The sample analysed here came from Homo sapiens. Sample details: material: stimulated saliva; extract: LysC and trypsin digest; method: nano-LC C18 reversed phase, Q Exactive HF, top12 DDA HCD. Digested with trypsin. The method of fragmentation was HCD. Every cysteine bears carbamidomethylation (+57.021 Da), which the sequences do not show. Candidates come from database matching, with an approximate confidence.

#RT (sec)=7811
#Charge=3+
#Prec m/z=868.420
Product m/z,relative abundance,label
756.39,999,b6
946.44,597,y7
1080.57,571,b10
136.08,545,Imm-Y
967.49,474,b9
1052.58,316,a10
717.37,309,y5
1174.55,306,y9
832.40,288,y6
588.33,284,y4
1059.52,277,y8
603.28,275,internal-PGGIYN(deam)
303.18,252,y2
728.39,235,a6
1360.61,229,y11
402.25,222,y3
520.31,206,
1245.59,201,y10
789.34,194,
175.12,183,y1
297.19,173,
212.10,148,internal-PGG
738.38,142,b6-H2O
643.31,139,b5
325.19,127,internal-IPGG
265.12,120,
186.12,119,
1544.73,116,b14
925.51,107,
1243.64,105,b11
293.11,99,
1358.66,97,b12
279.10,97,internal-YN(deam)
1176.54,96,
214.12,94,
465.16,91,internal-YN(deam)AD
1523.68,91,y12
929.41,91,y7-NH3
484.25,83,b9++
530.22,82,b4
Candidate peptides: {"EEDRIIPGGIYN(deam)ADLNDEWVQR": 0.99}
Modified residues: deamidation on N12 | Calculated mass: 2602.2300 Da | Explained intensity: 87% | Cleavages seen: 16 of 21 | Taxon: Homo sapiens | Order not shown by the fragments: E1-R4, P7-G9